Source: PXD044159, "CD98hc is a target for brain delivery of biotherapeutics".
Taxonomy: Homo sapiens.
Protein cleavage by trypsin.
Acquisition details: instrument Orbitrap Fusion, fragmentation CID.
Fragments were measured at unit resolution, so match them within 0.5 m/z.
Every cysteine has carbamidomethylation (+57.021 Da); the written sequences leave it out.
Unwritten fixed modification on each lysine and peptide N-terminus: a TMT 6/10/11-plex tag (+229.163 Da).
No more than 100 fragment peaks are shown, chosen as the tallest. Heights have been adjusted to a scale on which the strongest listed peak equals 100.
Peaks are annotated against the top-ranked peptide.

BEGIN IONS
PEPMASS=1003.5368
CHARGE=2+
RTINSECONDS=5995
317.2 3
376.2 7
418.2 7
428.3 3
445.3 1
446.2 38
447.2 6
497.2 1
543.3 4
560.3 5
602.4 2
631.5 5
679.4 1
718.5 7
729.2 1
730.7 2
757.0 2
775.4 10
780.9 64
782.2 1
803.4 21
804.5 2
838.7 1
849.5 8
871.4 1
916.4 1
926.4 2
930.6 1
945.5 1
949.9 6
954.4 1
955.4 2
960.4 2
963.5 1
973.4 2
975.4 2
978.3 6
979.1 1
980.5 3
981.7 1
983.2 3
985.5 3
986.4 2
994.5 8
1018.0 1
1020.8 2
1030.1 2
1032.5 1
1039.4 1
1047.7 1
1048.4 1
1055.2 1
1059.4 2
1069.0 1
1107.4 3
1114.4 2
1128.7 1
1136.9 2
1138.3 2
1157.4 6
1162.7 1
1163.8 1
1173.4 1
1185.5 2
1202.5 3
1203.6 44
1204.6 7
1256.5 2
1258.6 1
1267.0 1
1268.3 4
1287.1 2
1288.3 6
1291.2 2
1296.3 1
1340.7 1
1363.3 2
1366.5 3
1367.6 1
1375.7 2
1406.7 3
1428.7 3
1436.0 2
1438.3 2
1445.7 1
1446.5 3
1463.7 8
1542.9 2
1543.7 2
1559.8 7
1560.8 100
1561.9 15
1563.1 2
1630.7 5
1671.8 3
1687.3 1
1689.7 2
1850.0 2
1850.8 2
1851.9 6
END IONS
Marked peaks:
317.2: b1
376.2: y1
418.2: a2
428.3: b2-H2O
446.2: b2
560.3: y3
602.4: y9 2+
631.5: y4
718.5: y5
775.4: a5
780.9: y12 2+
803.4: b5
804.5: b5 isotope
849.5: y6
960.4: y7-H2O
978.3: y7
994.5: p-H2O 2+
1157.4: b8
1203.6: y9
1204.6: y9 isotope
1366.5: y10
1367.6: y10 isotope
1375.7: b10
1428.7: b11-H2O
1446.5: b11
1463.7: y11
1559.8: b12
1560.8: y12
1561.9: y12 isotope
1630.7: b13
1671.8: y13-H2O
1689.7: y13
Peptide: SEPPYPQEMSALAK, probability 99%
Modifications: only the fixed ones | Chemical formula: C84[13C]8H146N18[15N]2O27S | Matched intensity: 75% | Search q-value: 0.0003 | From protein: Ribosomal protein S6 kinase alpha-5 (RPS6KA5, O75582) | Protein positions: 274-287 | Precursor neutral mass: 2005.059 Da